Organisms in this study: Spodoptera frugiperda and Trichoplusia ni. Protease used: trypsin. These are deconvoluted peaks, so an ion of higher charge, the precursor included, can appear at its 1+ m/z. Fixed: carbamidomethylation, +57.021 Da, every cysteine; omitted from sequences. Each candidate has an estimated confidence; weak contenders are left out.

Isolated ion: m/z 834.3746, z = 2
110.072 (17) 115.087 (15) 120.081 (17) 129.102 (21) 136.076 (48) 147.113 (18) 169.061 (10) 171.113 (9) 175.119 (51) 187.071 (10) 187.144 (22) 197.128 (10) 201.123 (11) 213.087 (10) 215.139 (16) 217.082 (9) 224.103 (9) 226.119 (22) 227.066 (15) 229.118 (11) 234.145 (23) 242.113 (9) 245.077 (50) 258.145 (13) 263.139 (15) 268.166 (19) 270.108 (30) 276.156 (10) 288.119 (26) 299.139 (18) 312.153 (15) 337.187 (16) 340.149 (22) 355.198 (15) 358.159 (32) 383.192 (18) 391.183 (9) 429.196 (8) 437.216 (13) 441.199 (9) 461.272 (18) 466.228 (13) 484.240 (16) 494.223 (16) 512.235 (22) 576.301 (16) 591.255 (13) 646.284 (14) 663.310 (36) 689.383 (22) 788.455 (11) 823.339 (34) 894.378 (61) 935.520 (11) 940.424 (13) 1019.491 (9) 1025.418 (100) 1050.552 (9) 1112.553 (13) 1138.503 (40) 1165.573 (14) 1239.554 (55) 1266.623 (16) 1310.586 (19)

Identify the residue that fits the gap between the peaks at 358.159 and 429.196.
The observed gap, 71.037, agrees with the residue mass of alanine (A), 71.037.

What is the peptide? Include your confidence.
- EDLATIMACPEFDR (firm, 99%)

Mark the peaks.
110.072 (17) [?] 115.087 (15) [?] 120.081 (17) [Imm-F] 129.102 (21) [?] 136.076 (48) [?] 147.113 (18) [?] 169.061 (10) [?] 171.113 (9) [?] 175.119 (51) [y1] 187.071 (10) [?] 187.144 (22) [int. TI-CO] 197.128 (10) [int. TI-H2O] 201.123 (11) [int. DL-CO] 213.087 (10) [?] 215.139 (16) [int. TI] 217.082 (9) [a2] 224.103 (9) [?] 226.119 (22) [?] 227.066 (15) [b2-H2O] 229.118 (11) [int. DL] 234.145 (23) [?] 242.113 (9) [?] 245.077 (50) [b2] 258.145 (13) [?] 263.139 (15) [?] 268.166 (19) [?] 270.108 (30) [?] 276.156 (10) [?] 288.119 (26) [?] 299.139 (18) [?] 312.153 (15) [?] 337.187 (16) [?] 340.149 (22) [b3-H2O] 355.198 (15) [?] 358.159 (32) [b3] 383.192 (18) [?] 391.183 (9) [?] 429.196 (8) [b4] 437.216 (13) [y3] 441.199 (9) [?] 461.272 (18) [?] 466.228 (13) [?] 484.240 (16) [?] 494.223 (16) [?] 512.235 (22) [b5-H2O] 576.301 (16) [?] 591.255 (13) [?] 646.284 (14) [y5-NH3] 663.310 (36) [y5] 689.383 (22) [?] 788.455 (11) [?] 823.339 (34) [y6] 894.378 (61) [y7] 935.520 (11) [?] 940.424 (13) [?] 1019.491 (9) [?] 1025.418 (100) [y8] 1050.552 (9) [?] 1112.553 (13) [?] 1138.503 (40) [y9] 1165.573 (14) [?] 1239.554 (55) [y10] 1266.623 (16) [?] 1310.586 (19) [y11]

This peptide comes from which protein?
Huntingtin (LOC118270753, A0A9R0DVC5, Spodoptera frugiperda), residues 2048 to 2061 (not unique: other genes encoding it, 1).

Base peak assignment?
You are looking at y8 at m/z 1025.418, which corresponds to the last 8 residues (MACPEFDR), charge 1+.

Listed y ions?
y1, y3, y5, y6, y7, y8, y9, y10 and y11.

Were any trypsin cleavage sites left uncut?
None present.